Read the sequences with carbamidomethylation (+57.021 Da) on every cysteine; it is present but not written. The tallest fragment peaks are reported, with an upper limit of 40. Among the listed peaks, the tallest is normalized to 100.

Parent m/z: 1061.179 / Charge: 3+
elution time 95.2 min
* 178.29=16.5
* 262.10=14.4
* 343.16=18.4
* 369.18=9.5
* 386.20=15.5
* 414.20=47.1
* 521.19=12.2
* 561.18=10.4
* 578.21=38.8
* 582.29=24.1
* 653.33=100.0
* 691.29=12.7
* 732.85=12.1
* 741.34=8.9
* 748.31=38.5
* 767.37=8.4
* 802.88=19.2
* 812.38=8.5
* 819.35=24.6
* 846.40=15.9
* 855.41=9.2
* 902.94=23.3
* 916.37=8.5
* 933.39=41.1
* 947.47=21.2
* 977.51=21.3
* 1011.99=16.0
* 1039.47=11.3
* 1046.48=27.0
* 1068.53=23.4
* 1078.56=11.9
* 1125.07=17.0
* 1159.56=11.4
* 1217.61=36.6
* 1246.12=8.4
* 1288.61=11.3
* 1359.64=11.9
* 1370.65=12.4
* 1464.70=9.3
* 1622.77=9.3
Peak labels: 262.10 = y2 +NE, 521.19 = y5 +GSD, 578.21 = y6 +G, 691.29 = y7 +L, 748.31 = y8 +G, 819.35 = y9 +A, 933.39 = y10 +N, 1046.48 = y11 +L, 1159.56 = y12 +L, 1288.61 = y13 +E, 1359.64 = y14 +A, 343.16 = b4, 414.20 = b5 +A, 582.29 = b7 +PA, 653.33 = b8 +A, 977.51 = b11 +PQV, 1078.56 = b12 +T, 1464.70 = b16, 1622.77 = b18 +SA, 561.18 = y6-NH3, 916.37 = y10-NH3, 386.20 = a5, 369.18 = int. GE(me)AP
Candidate: AAGE(me)APAAPQVTAEDASASLAELLNAGLGGSDNE
Assignment confidence: probable, 85%
Modifications: methylation on E4 | Chemical formula: C132H213N37O54 | Explained intensity: 66% | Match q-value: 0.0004 | Protein's organism: Escherichia coli | Neutral mass: 3180.515 Da | Order not shown by the fragments: A1-E4, P6-A7, P9-V11, A13-A16, S17-A18, S19-L20, G30-D32, N33-E34

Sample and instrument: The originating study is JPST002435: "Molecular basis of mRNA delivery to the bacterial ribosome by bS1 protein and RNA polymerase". Organism: Escherichia coli. The study examines how the 30S ribosomal subunit is recruited to mRNAs by ribosomal protein bS1 and RNA polymerase, combining cryo-EM, single-molecule fluorescence and whole-cell cross-linking mass spectrometry. These runs are peptide size-exclusion fractions of one cross-linked E. coli sample enriched by RNA polymerase (RpoB) pull-down, each injected once or twice. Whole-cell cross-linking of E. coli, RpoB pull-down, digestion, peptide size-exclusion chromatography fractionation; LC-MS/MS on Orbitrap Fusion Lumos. Sample details: fraction: peptide SEC fraction 6. The peptides come from proteins digested with trypsin. The peptide ions were fragmented by HCD; the mass spectrometer was Orbitrap Fusion Lumos.